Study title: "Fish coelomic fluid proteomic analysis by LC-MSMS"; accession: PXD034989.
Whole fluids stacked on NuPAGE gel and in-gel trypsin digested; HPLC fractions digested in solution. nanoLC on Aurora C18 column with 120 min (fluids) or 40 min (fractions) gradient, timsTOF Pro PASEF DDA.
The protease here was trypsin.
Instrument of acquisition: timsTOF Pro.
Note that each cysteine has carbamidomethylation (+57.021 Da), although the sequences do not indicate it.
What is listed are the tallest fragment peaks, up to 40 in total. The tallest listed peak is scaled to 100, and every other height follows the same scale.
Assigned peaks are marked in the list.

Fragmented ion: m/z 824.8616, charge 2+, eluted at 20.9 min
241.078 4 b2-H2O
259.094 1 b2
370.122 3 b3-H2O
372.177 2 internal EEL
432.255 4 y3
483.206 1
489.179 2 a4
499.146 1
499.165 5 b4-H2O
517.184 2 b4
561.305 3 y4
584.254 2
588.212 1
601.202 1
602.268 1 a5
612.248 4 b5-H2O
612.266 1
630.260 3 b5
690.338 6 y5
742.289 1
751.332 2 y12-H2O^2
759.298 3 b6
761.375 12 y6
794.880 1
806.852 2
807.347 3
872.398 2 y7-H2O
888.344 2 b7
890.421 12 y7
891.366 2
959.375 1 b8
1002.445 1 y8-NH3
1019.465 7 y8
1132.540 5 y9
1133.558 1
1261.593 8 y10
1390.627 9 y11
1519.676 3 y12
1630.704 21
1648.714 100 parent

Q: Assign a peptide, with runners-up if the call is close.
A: EEEELEEAEEERK
Conf.: very strong, 99%

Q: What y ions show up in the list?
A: y3, y4, y5, y6, y7, y8, y9, y10, y11 and y12.

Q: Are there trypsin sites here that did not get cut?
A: The number of missed sites is 1: after R12.

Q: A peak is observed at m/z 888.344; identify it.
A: The peak at m/z 888.344 is assigned to b7, which represents the first 7 residues (EEEELEE), charge 1+.